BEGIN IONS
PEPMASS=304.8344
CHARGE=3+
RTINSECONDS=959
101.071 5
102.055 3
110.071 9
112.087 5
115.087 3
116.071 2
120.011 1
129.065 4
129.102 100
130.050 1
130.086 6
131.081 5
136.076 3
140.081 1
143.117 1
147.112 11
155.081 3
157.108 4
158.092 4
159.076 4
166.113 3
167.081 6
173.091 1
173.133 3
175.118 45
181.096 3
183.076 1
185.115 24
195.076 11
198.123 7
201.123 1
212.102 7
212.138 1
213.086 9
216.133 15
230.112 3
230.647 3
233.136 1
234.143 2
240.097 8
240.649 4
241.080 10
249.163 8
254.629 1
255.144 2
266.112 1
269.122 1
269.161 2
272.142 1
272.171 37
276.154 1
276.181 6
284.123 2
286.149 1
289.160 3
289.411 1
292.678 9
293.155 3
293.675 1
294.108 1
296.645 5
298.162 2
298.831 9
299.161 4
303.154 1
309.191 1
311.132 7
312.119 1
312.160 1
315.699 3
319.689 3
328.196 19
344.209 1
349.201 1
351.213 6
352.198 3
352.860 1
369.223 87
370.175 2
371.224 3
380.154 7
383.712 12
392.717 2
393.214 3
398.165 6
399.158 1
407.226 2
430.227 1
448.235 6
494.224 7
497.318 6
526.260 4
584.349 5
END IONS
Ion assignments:
- y1, 175.12
- y2, 272.17
- y3, 369.22
- y3^2, 185.12
- y4, 497.32
- y4^2, 249.16
- y5, 584.35
- y5^2, 292.68
- y6^2, 328.20
- y7^2, 392.72
- y1-18, 157.11
- y1-17, 158.09
- y2-17, 255.14
- y3-18, 351.21
- y3-17, 352.20
- y4-17^2, 240.65
- y7-18^2, 383.71
- b2-18, 240.10
- b2-17, 241.08
- b3-18, 311.13
- b3-17, 312.12
- b4-18, 398.17
- b5-18, 526.26
- b6-18^2, 312.16
- a1, 101.07
- a2, 230.11
- prec-18^3, 298.83
- prec-17^3, 299.16
- int AS-28, 131.08
- int AS, 159.08
- int SK-18, 198.12
- int SK, 216.13
- E immonium, 102.06
- R-17 immonium, 112.09
Possible identities:
  QEASKPPR | 99%
Formula: C38H65N13O13
Error: -1.2 ppm
Bonds covered: 7 of 7
Observed mass: 911.481 Da

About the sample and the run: Taxonomy: Homo sapiens. Experimental condition: material: primary fallopian tube epithelial cells. Proteins were proteolysed with trypsin. Fragmentation by HCD.